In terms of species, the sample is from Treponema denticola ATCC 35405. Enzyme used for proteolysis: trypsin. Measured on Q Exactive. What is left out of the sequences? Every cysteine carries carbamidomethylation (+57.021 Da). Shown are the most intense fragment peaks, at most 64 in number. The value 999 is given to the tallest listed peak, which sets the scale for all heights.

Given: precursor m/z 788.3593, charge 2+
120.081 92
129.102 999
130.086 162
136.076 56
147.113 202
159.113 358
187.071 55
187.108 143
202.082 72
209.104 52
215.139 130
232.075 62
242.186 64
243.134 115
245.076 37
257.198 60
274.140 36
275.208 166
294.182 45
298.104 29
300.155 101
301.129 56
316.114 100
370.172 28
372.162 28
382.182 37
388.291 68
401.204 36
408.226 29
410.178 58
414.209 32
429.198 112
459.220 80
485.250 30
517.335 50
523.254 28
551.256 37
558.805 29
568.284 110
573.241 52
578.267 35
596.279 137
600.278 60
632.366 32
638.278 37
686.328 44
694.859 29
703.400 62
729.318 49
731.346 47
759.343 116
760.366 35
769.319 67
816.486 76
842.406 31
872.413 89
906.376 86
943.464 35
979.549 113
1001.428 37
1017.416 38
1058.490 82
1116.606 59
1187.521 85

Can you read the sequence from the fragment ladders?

From precursor m/z 788.3593 and charge 2+, the neutral mass comes to 1574.704 Da.

Start at 19.018 (water plus a proton) and follow the y series from the C-terminus:
y1 147.113: +128.095 = K
y2 294.182: +147.069 = F
y3 408.226: +114.044 = N
y4 523.254: +115.028 = D
y5 638.278: +115.024 = D
y6 769.319: +131.041 = M
y7 906.376: +137.057 = H
Last y -> MH+ (whole peptide): 669.34 = an open gap

b series, read from the N-terminus, starting from a proton (1.007):
b2 243.134: +242.127 = a gap that fits E + L/I, or K + N (order open)
b3 300.155: +57.021 = G
b4 429.198: +129.043 = E

The complement of y 906.376 lies 241.14 from b 429.198: a gap that fits L/I + Q (order open)

Reading, N- to C-terminus: (242.127 Da)GE(241.14 Da)HMDDNFK (unresolved stretches are given as masses).

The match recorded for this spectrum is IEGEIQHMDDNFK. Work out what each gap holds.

242.127 Da is IE, whose residues add up to 242.127.
241.14 Da is IQ, whose residues add up to 241.143.
Total: 1574.704 Da calculated, 1574.704 Da from the precursor.

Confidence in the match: 0.99
Interpreted peaks:
120.081: immonium F
129.102: y1-H2O
130.086: y1-NH3
147.113: y1
215.139: a2
243.134: b2
294.182: y2
298.104: EGE-H2O internal
300.155: b3
316.114: EGE internal
401.204: a4
408.226: y3
429.198: b4
523.254: y4
638.278: y5
769.319: y6
906.376: y7
1017.416: y8-NH3